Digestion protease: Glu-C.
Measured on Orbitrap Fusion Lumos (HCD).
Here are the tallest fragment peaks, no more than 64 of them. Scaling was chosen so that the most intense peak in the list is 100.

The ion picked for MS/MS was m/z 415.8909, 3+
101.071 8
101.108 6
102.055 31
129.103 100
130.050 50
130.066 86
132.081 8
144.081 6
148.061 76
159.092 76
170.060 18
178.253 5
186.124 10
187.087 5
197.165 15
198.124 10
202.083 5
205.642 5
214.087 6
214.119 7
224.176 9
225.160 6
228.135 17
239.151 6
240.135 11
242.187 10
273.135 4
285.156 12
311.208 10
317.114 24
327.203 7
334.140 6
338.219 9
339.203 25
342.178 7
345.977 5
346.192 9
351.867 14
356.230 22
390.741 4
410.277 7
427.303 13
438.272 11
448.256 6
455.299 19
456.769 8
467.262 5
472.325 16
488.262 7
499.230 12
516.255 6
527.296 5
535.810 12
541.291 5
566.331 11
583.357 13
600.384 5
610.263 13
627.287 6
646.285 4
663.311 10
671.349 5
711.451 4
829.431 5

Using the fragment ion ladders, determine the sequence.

With a charge of 3+, the precursor at m/z 415.8909 amounts to 1244.651 Da as a neutral molecule.

y fragments, read from the C-terminus, starting with one water and one proton (19.018):
y1 148.061: +129.043 = E
y2 334.140: +186.079 = W
y(n) 663.311: +329.171 = residues not identified by this step
From the final y ion to the whole peptide (MH+): 582.35 = residues not identified by this step

With a proton (1.007) as the starting point, the b ladder from the N-terminus reads:
b2 242.187: +241.180 = a mass that would fit K + L/I
b3 356.230: +114.043 = N
b4 455.299: +99.069 = V
b5 583.357: +128.058 = Q
b6 711.451: +128.094 = K

Joining the ladders at b 711.451 and y 334.140: 201.07 = a mass that would fit N + S

So far the sequence reads <241.180>NVQK<201.07>WE, with masses in place of the unread parts.

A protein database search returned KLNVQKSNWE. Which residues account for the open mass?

- KL: calculated 241.179, observed 241.180
- SN: calculated 201.075, observed 201.07
Peptide mass: 1244.651 Da (calculated).

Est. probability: 0.99
Ions assigned:
- 101.071: imm. Q
- 101.108: a1
- 102.055: imm. E
- 130.050: y1-H2O
- 148.061: y1
- 159.092: imm. W
- 186.124: int(NV-CO)
- 202.083: int(SN)
- 214.119: int(NV)
- 224.176: b2-H2O
- 225.160: b2-NH3
- 228.135: int(LN)
- 242.187: b2
- 327.203: int(LNV)
- 334.140: y2
- 338.219: b3-H2O
- 339.203: b3-NH3
- 342.178: int(NVQ)
- 356.230: b3
- 390.741: b7-H2O 2+
- 427.303: a4
- 438.272: b4-NH3
- 448.256: b8-NH3 2+
- 455.299: b4
- 456.769: b8 2+
- 516.255: int(KSNW)
- 541.291: b9-NH3 2+
- 566.331: b5-NH3
- 583.357: b5
- 646.285: y5-NH3
- 663.311: y5
- 711.451: b6